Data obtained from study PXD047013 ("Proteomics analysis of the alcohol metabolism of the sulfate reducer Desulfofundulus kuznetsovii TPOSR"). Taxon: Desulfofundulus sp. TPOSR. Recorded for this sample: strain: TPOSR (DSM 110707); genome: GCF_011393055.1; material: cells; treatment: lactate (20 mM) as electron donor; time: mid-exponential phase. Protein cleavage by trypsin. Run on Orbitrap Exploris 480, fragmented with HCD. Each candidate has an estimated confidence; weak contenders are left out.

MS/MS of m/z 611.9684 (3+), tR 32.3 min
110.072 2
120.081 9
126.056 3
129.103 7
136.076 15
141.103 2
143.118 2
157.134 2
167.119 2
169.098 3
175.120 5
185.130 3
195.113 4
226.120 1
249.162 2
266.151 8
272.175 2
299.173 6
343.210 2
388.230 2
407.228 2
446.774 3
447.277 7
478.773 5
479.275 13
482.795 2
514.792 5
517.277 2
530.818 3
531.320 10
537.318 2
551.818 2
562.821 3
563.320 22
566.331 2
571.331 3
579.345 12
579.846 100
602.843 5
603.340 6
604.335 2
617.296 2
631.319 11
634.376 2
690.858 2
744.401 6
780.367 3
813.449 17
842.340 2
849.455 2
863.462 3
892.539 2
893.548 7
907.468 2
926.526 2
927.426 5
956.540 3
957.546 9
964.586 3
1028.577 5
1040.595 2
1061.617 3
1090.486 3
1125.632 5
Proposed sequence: KFDPEYFYINEVNR
P(correct): 99%
Matched intensity: 17%; Bond coverage: 8 of 13; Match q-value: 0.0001
Fragment ions: 120.081 immonium F, 136.076 immonium Y, 175.120 y1, 388.230 y3, 517.277 y4, 617.296 b5, 631.319 y5, 744.401 y6, 780.367 b6, 907.468 y7, 927.426 b7, 1090.486 b8